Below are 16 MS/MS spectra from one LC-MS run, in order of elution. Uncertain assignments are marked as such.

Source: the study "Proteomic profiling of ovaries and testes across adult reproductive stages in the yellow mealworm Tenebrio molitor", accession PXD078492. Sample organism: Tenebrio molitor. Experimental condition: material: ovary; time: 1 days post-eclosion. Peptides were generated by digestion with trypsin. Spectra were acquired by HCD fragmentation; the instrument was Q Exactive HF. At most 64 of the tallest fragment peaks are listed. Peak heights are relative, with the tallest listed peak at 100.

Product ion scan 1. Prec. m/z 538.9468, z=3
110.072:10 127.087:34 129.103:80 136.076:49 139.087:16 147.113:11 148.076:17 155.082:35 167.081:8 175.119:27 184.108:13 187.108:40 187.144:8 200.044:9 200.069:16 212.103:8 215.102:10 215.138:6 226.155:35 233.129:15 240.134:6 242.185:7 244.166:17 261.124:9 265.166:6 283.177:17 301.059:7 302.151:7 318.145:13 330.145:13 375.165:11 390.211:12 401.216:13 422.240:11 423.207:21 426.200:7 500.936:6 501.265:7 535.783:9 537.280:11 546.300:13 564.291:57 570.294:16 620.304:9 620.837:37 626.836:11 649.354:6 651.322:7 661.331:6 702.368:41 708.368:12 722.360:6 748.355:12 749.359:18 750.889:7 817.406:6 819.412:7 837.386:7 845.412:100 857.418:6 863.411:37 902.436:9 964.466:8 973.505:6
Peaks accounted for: -
Sequence: none found

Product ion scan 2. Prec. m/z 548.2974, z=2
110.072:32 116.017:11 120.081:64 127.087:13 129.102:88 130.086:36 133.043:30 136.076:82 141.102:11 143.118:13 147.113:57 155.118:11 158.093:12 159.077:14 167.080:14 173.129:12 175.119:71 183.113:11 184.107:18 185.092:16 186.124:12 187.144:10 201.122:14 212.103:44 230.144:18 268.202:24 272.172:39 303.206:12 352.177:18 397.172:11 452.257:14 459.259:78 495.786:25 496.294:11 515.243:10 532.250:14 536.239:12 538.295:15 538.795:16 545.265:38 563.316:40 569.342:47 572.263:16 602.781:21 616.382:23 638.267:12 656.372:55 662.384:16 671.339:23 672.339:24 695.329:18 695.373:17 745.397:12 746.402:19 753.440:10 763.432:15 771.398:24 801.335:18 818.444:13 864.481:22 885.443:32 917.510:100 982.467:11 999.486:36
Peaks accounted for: 158.093 = y(1)-NH3, 175.119 = y(1), 212.103 = b(2)-H2O, 538.295 = parent-H2O 2+, 538.795 = parent-H2O 2+ isotope, 563.316 = y(5), 662.384 = y(6), 746.402 = y(7)-NH3, 763.432 = y(7), 864.481 = y(8)
Sequence: QTTTVTLSSR at M+2
Estimated confidence: confident
Alternatives: none found

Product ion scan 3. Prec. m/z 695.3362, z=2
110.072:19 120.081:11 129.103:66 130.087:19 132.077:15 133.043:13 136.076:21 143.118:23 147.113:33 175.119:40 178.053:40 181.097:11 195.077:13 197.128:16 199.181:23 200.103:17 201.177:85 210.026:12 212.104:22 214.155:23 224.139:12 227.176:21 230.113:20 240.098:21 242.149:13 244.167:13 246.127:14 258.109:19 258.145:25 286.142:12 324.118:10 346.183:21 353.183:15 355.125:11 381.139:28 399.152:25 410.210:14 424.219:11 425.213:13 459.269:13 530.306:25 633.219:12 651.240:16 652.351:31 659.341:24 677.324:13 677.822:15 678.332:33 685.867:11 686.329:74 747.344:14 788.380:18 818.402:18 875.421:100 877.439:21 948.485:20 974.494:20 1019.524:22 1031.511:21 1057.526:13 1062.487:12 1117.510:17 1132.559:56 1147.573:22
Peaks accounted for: -
Sequence: no reliable match

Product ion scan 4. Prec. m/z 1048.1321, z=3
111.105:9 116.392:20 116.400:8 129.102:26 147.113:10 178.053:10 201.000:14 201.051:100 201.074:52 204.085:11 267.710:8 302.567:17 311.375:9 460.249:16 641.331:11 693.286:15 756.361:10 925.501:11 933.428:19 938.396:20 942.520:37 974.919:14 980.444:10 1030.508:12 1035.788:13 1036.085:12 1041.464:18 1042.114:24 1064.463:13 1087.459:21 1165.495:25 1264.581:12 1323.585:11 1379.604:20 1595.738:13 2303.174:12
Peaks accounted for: 129.102 = y(1)-H2O, 147.113 = y(1), 460.249 = y(4), 641.331 = b(7), 756.361 = b(8), 933.428 = y(8), 938.396 = b(18) 2+, 974.919 = y(17)-NH3 2+, 1064.463 = y(9), 1087.459 = b(11), 1264.581 = y(11), 1379.604 = y(12)
Sequence: KGAQNAADESDSQNESKDVTMTENENQAK at M+3
Estimated confidence: fairly confident
Alternatives: none found

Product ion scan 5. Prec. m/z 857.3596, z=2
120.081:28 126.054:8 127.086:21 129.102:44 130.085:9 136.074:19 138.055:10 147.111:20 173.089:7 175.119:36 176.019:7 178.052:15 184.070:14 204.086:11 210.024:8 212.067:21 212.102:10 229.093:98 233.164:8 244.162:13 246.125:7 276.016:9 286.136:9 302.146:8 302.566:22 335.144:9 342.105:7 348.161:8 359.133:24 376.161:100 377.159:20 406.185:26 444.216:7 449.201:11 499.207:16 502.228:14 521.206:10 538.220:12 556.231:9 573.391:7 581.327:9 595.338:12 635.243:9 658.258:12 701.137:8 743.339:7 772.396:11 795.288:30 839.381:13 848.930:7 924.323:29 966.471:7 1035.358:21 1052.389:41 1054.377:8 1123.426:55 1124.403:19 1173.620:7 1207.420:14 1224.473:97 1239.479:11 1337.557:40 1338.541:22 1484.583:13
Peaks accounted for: 120.081 = imm. F, 175.119 = y(1), 212.067 = b(2)-NH3, 229.093 = b(2), 359.133 = b(3)-NH3, 376.161 = b(3), 406.185 = y(3), 795.288 = y(6), 924.323 = y(7), 1035.358 = y(8)-NH3, 1052.389 = y(8), 1123.426 = y(9), 1224.473 = y(10), 1337.557 = y(11)
Sequence: NNFLTAQEC[Carbamidomethyl]NDAC[Carbamidomethyl]R at M+1
Estimated confidence: confident
Alternatives: none found

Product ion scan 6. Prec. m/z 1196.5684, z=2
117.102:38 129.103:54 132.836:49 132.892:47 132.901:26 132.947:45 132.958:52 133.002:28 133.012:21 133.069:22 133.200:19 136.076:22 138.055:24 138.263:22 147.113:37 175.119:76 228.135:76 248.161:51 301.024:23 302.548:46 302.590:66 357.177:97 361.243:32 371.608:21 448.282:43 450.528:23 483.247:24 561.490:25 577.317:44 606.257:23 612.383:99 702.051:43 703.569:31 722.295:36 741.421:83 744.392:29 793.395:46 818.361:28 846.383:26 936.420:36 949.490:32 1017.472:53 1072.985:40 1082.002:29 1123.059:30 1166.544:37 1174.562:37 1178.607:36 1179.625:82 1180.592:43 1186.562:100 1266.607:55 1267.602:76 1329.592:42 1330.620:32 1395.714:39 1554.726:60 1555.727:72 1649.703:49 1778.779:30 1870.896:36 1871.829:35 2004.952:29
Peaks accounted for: 129.103 = y(1)-H2O, 136.076 = imm. Y, 147.113 = y(1), 228.135 = b(2), 248.161 = y(2), 357.177 = b(3), 361.243 = y(3), 448.282 = y(4), 577.317 = y(5), 722.295 = b(6), 793.395 = y(7), 818.361 = b(7)-NH3, 949.490 = y(9), 1072.985 = y(19)-NH3 2+, 1186.562 = parent-NH3 2+, 1266.607 = y(12), 1267.602 = y(12) isotope, 1554.726 = y(14), 1555.727 = y(14) isotope
Sequence: VQEYSDIC[Carbamidomethyl]KTESGVSEESLTK at M+3
Estimated confidence: confident
Alternatives: none found

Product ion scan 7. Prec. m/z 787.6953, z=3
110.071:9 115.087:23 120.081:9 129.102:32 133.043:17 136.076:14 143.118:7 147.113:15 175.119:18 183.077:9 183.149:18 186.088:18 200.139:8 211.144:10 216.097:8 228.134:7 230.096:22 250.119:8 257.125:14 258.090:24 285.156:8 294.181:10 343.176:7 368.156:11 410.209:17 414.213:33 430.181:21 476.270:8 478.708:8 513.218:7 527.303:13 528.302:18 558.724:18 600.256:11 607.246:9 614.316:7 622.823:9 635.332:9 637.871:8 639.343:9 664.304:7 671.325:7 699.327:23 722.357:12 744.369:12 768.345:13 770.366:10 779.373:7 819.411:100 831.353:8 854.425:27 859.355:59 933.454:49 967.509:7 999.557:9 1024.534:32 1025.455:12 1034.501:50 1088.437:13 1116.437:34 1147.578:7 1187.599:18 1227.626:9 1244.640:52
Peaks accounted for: 120.081 = imm. F, 133.043 = imm. C(cam), 175.119 = y(1), 183.149 = int PL-CO, 211.144 = int PL, 216.097 = int TN, 230.096 = int PC[Carbamidomethyl]-CO, 258.090 = int PC[Carbamidomethyl], 410.209 = y(7) 2+, 430.181 = b(7) 2+, 478.708 = b(8) 2+, 558.724 = b(9) 2+, 600.256 = b(5), 607.246 = b(10) 2+, 614.316 = y(11)-NH3 2+, 622.823 = y(11) 2+, 635.332 = y(5), 699.327 = b(6), 722.357 = y(6), 819.411 = y(7), 859.355 = b(7), 933.454 = y(8), 1025.455 = y(17) 2+, 1034.501 = y(9), 1088.437 = a(9), 1116.437 = b(9), 1147.578 = y(10), 1244.640 = y(11)
Sequence: GRPC[Carbamidomethyl]EVC[Carbamidomethyl]PC[Carbamidomethyl]PLTNPSNQFAR at M+1
Estimated confidence: confident
Alternatives: none found

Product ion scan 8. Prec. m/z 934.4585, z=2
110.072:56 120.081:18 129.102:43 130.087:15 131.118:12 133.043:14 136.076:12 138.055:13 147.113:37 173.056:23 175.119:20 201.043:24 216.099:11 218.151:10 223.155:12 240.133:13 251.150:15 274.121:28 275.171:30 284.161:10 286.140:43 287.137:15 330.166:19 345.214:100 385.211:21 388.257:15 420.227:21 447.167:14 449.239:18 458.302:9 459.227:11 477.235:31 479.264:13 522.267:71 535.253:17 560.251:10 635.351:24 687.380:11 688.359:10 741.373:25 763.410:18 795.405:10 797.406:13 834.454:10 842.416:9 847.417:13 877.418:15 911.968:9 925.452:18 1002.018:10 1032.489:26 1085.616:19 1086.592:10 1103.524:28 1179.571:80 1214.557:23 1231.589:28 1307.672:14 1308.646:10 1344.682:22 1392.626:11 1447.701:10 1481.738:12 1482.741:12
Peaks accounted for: 120.081 = imm. F, 129.102 = y(1)-H2O, 130.087 = y(1)-NH3, 133.043 = imm. C(cam), 147.113 = y(1), 274.121 = b(2), 287.137 = int TGQ, 420.227 = y(3), 447.167 = int C[Carbamidomethyl]TGQ, 477.235 = int SEFI, 535.253 = y(4), 560.251 = b(5), 795.405 = y(6), 797.406 = y(14) 2+, 877.418 = y(15) 2+, 925.452 = parent-NH3 2+, 1179.571 = y(10), 1307.672 = y(11), 1447.701 = b(13)
Sequence: IC[Carbamidomethyl]TGQKPASEFIDC[Carbamidomethyl]IK at M+1
Estimated confidence: confident
Alternatives: none found

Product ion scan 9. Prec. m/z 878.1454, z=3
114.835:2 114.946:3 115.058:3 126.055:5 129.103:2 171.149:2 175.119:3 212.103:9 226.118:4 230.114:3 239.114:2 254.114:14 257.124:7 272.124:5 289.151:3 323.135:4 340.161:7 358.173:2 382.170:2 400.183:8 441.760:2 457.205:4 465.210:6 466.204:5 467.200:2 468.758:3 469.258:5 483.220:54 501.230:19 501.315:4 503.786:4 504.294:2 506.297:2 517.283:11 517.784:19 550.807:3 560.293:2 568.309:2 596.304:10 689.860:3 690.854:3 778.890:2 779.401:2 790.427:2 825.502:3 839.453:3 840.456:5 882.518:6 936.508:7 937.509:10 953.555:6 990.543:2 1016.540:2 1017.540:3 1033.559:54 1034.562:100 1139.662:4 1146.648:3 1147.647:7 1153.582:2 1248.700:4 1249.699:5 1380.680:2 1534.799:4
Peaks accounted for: 175.119 = y(1), 441.760 = y(8) 2+, 468.758 = y(9)-NH3 2+, 501.315 = y(4), 690.854 = b(14) 2+, 779.401 = b(8)-NH3, 825.502 = y(7), 840.456 = b(17) 2+, 882.518 = y(8), 936.508 = y(9)-NH3, 953.555 = y(9), 1139.662 = y(11), 1380.680 = b(14)
Sequence: ISRPTGPSGQGNLDISVAGPNIPTKR
Estimated confidence: fairly confident
Alternatives: none found

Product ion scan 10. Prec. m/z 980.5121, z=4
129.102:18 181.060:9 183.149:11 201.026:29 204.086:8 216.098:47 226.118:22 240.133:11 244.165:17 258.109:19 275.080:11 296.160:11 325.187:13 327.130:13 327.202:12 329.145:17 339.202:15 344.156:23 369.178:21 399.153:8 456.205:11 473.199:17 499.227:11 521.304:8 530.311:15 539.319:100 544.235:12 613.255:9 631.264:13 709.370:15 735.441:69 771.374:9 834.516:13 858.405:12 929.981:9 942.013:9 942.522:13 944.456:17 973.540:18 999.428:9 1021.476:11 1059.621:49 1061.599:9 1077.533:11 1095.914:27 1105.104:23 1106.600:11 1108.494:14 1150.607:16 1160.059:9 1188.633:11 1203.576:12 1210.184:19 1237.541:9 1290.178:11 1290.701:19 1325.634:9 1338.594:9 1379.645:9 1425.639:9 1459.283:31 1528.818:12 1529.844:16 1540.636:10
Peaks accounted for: 129.102 = y(1)-H2O, 216.098 = b(2), 226.118 = int PQ, 240.133 = int PAA, 244.165 = y(2), 258.109 = int QE, 296.160 = int PPT, 325.187 = int PQV, 327.130 = b(3)-NH3, 327.202 = y(3)-H2O, 329.145 = int QEA, 339.202 = int PLQ, 344.156 = b(3), 369.178 = int PAAE, 473.199 = b(4), 521.304 = y(5)-H2O, 530.311 = y(10) 2+, 539.319 = y(5), 544.235 = b(5), 613.255 = b(6)-H2O, 631.264 = b(6), 709.370 = int PLQC[Carbamidomethyl]PI, 735.441 = y(7), 834.516 = y(8), 942.013 = y(18) 2+, 942.522 = y(18) 2+ isotope, 999.428 = b(10), 1059.621 = y(10), 1095.914 = y(31) 3+, 1105.104 = y(21) 2+, 1210.184 = y(23) 2+, 1290.178 = y(24) 2+, 1459.283 = y(27) 2+, 1528.818 = y(15)
Sequence: SQQEASPAAEPLQC[Carbamidomethyl]PIPTKPKEPTAAEPQVPVPPTPK at M+3
Estimated confidence: fairly confident
Alternatives: none found

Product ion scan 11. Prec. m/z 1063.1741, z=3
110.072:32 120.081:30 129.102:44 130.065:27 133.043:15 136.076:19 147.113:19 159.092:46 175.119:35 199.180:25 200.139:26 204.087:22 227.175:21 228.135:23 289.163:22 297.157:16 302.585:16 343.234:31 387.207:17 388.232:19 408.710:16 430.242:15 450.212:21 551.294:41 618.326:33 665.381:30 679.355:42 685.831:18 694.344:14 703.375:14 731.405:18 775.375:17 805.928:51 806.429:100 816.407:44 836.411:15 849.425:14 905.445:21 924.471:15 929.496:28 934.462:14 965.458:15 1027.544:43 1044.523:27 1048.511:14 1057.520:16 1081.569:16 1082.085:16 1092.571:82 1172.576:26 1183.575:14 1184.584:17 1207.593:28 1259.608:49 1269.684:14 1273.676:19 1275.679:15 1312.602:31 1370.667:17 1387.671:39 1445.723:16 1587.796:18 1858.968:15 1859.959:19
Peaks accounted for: 110.072 = imm. H, 120.081 = imm. F, 133.043 = imm. C(cam), 136.076 = imm. Y, 159.092 = imm. W, 175.119 = y(1), 199.180 = a(2), 227.175 = b(2), 289.163 = y(2), 387.207 = b(3), 388.232 = y(3), 408.710 = y(6) 2+, 450.212 = int SPHQ, 551.294 = y(4), 679.355 = y(5), 685.831 = y(11)-NH3 2+, 694.344 = y(11) 2+, 816.407 = y(6), 836.411 = b(7), 929.496 = y(7), 965.458 = b(8), 1044.523 = y(8), 1172.576 = y(9), 1183.575 = b(10), 1184.584 = b(10) isotope, 1259.608 = y(10), 1312.602 = b(11), 1387.671 = y(11), 1587.796 = y(13)
Sequence: ILC[Carbamidomethyl]SPHQEAFEWTSIQSQDLHQYVNR at M+1
Estimated confidence: confident
Alternatives: none found

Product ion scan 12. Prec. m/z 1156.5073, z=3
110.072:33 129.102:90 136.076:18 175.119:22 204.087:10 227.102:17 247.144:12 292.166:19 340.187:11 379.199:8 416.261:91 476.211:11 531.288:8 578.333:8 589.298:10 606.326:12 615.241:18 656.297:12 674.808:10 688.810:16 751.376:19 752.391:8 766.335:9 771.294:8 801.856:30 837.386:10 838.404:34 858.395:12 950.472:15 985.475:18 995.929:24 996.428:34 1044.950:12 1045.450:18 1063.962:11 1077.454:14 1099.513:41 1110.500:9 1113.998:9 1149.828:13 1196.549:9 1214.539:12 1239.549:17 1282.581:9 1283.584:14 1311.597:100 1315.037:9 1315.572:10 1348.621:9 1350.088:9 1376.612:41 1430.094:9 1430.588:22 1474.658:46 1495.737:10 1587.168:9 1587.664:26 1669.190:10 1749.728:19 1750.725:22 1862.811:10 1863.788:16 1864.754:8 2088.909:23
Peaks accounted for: 110.072 = imm. H, 136.076 = imm. Y, 175.119 = y(1), 227.102 = int PE, 292.166 = b(2), 340.187 = int PEI, 379.199 = b(3), 416.261 = y(4), 476.211 = b(4)-NH3, 531.288 = y(5), 578.333 = a(5), 589.298 = b(5)-NH3, 606.326 = b(5), 615.241 = int PEIC[Carbamidomethyl]D, 656.297 = y(12) 2+, 688.810 = b(11) 2+, 751.376 = y(7), 801.856 = b(13) 2+, 837.386 = b(7), 838.404 = y(8), 858.395 = b(14) 2+, 950.472 = b(8), 985.475 = y(9), 995.929 = b(16) 2+, 996.428 = y(17) 2+, 1044.950 = y(18) 2+, 1045.450 = y(18) 2+ isotope, 1077.454 = b(17) 2+, 1099.513 = y(10), 1110.500 = b(9), 1149.828 = parent-NH3 3+, 1196.549 = y(11)-H2O, 1214.539 = y(11), 1239.549 = b(10), 1311.597 = y(12), 1348.621 = a(11), 1350.088 = y(23) 2+, 1376.612 = b(11), 1430.094 = y(24) 2+, 1430.588 = y(24) 2+ isotope, 1474.658 = y(13), 1587.168 = y(27) 2+, 1587.664 = y(27) 2+ isotope, 1749.728 = y(15), 1750.725 = y(15) isotope, 1862.811 = y(16), 2088.909 = y(18)
Sequence: KYSNLC[Carbamidomethyl]ALC[Carbamidomethyl]EHPEIC[Carbamidomethyl]DYPDNFSGYDGALR at M+3
Estimated confidence: confident
Alternatives: none found

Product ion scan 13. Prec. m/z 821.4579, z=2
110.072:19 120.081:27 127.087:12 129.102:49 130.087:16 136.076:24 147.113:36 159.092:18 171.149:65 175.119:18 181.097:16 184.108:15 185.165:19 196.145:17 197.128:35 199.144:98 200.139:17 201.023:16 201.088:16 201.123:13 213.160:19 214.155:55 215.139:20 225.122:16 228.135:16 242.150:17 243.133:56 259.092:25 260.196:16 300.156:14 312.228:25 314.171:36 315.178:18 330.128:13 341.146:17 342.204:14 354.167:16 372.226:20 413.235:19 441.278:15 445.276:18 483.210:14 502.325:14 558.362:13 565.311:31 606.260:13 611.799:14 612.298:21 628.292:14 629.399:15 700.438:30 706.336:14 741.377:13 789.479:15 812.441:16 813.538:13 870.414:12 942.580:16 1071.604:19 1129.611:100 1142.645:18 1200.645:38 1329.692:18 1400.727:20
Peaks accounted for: 129.102 = y(1)-H2O, 130.087 = y(1)-NH3, 147.113 = y(1), 171.149 = a(2), 199.144 = b(2), 260.196 = y(2), 312.228 = b(3), 314.171 = int LEA, 341.146 = int PNE, 342.204 = int VLE, 441.278 = b(4), 502.325 = y(4), 565.311 = y(10) 2+, 628.292 = int PNESSL, 789.479 = y(7), 812.441 = parent-NH3 2+, 1129.611 = y(10), 1200.645 = y(11), 1329.692 = y(12)
Sequence: VVLEAPNESSLIELK at M+1
Estimated confidence: confident
Alternatives: none found

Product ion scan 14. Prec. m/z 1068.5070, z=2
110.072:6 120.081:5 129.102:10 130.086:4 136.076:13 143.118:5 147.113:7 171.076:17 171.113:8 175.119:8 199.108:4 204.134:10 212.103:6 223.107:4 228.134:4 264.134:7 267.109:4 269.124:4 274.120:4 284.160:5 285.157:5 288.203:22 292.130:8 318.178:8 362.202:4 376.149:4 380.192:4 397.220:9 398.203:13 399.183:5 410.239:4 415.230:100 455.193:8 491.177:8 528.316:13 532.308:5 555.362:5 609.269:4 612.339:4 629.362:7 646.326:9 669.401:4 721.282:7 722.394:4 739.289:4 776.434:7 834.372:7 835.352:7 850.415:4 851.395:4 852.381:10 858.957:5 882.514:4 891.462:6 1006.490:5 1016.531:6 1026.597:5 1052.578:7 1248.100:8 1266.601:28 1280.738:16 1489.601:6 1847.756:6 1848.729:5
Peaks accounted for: 120.081 = imm. F, 129.102 = y(1)-H2O, 130.086 = y(1)-NH3, 136.076 = imm. Y, 143.118 = a(2), 147.113 = y(1), 171.113 = b(2), 204.134 = y(2), 212.103 = int PN, 269.124 = int PNG, 285.157 = int LGN, 318.178 = y(3), 376.149 = int PYD, 397.220 = y(4)-H2O, 398.203 = y(4)-NH3, 415.230 = y(4), 455.193 = int NNEP, 491.177 = int PYDD, 528.316 = y(5), 612.339 = y(6)-NH3, 629.362 = y(6), 739.289 = int PYDDFT, 776.434 = y(7), 851.395 = b(9)-H2O, 852.381 = b(9)-NH3, 891.462 = y(8), 1006.490 = y(9), 1266.601 = y(11)
Sequence: GLLGNGNNEPYDDFTLPNGK at M+1
Estimated confidence: confident
Alternatives: none found

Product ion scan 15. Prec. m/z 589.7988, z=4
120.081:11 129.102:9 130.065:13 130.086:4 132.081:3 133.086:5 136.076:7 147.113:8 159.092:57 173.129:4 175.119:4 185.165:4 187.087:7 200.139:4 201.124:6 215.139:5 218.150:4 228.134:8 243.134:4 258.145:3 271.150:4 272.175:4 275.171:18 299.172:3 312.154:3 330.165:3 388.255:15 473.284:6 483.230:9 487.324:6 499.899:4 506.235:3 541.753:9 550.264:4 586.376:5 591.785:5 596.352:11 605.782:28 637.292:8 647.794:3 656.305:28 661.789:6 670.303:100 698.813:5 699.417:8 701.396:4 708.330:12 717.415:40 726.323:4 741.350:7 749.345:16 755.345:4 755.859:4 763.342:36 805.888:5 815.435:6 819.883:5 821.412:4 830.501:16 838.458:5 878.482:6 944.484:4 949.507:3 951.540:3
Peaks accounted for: 129.102 = y(1)-H2O, 130.086 = y(1)-NH3, 147.113 = y(1), 159.092 = imm. W, 200.139 = y(2)-H2O, 201.124 = y(2)-NH3, 215.139 = int IE-CO, 218.150 = y(2), 243.134 = int IE, 258.145 = y(3)-NH3, 271.150 = b(2), 275.171 = y(3), 312.154 = int ETV-H2O, 330.165 = int ETV, 388.255 = y(4), 483.230 = b(4), 487.324 = y(5), 506.235 = b(8) 2+, 541.753 = b(9) 2+, 605.782 = b(10) 2+, 661.789 = b(11)-NH3 2+, 670.303 = b(11) 2+, 717.415 = y(7), 726.323 = b(6), 763.342 = b(12) 2+, 815.435 = y(14) 2+, 819.883 = b(13) 2+, 830.501 = y(8)
Sequence: RNPDQDREAQEWIETVLGAK at M+1
Estimated confidence: confident
Alternatives: none found

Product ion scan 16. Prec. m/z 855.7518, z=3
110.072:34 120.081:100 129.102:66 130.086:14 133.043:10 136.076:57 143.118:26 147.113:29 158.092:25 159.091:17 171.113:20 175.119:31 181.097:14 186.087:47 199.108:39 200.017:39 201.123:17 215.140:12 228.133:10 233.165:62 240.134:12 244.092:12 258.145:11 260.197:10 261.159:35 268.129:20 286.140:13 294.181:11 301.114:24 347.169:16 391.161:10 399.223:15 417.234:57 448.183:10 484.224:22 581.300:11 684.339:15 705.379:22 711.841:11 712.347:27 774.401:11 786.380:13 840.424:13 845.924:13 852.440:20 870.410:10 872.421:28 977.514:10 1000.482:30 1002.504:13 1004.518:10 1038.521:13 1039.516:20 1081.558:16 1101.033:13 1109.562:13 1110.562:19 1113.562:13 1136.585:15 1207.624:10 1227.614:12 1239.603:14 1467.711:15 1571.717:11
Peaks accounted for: 110.072 = imm. H, 120.081 = imm. F, 158.092 = a(2), 175.119 = y(1), 186.087 = b(2), 301.114 = b(3), 347.169 = y(3), 448.183 = b(4), 484.224 = y(4), 684.339 = y(6), 786.380 = y(14) 2+, 872.421 = y(8), 1000.482 = y(9), 1002.504 = y(18) 2+, 1101.033 = b(20)-NH3 2+, 1109.562 = b(20) 2+, 1113.562 = y(10), 1227.614 = y(11), 1467.711 = y(13)-NH3, 1571.717 = y(14)
Sequence: NADFLATFLSEQNIQSTSIHGDR at M+1
Estimated confidence: confident
Alternatives: none found